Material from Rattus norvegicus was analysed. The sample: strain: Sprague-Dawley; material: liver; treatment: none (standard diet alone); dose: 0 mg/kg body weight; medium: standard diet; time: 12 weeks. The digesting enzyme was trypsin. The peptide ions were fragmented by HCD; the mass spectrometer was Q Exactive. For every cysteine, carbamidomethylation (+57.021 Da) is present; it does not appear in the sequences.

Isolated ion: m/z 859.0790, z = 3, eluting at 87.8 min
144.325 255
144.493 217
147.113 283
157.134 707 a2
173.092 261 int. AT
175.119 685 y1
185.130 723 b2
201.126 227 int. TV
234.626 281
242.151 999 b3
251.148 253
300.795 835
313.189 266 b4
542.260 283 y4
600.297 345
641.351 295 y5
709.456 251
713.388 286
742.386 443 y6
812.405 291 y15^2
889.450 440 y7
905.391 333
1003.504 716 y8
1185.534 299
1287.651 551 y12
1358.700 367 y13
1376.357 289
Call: LAGATYM(ox)DIHQAGGGINFTVEHTR
P(correct): 0.90
Next best: none
Modifications: oxidation on M7
Molecular formula: C111H171N33O36S
Calculated monoisotopic mass: 2574.2285 Da
Error: -5.2 ppm
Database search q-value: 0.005
Residues whose order the peaks leave open: L1-A2, T5-I9, H10-Q11, G13-I16, E21-T23